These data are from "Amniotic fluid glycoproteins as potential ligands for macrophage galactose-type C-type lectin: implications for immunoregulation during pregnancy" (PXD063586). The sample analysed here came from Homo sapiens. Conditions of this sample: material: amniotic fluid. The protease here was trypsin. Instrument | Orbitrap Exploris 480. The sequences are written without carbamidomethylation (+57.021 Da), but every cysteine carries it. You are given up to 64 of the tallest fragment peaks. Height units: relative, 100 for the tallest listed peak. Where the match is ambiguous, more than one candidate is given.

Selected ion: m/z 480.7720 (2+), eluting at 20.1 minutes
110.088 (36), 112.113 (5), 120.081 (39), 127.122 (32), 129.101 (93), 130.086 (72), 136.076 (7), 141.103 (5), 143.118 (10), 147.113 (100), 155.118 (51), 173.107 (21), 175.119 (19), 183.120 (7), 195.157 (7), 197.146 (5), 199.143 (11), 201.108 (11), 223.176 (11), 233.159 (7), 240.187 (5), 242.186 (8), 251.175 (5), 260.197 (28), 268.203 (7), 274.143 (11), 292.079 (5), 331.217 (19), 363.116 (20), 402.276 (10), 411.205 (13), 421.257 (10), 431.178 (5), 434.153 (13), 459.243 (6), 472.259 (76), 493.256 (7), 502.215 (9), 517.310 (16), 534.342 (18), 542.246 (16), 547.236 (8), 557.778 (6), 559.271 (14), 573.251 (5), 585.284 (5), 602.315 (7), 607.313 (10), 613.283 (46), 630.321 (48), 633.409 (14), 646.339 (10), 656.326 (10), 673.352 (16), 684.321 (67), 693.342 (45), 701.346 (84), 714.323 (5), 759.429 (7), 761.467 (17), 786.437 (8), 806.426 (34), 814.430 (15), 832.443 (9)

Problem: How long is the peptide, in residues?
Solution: Length: 8 residues.

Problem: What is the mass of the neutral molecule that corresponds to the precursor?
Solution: That works out to 959.529 Da: (m/z − 1.00728) × 2.

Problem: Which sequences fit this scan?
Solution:
  [+26.0157]-KLCMAALK (confidence 0.90)

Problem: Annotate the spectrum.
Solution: y1 +K 147.113; y2 +L 260.197; y4 +AA 402.276; y6 +CM 693.342; y7 +L 806.426; b1 +[+26.0157]-K 155.118; b2 +L 268.203; b4 +CM 559.271; b6 +AA 701.346; b7 +L 814.430; y1-H2O 129.101; y1-NH3 130.086; y2-H2O 242.186; b2-NH3 251.175; b3-NH3 411.205; b4-NH3 542.246; b5-NH3 613.283; b6-NH3 684.321; a1 127.122; a6 673.352; a7 786.437; prec-NH3++ 472.259; internal CM 292.079; internal CMA 363.116; internal CMAA 434.153

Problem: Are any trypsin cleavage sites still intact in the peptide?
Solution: 1 missed: after K1.

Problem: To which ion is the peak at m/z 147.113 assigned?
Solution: m/z 147.113 is due to y1, that is, the last residue (K), charge 1+.

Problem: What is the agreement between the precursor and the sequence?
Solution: Error -0.2 ppm vs. calculated m/z 480.7721.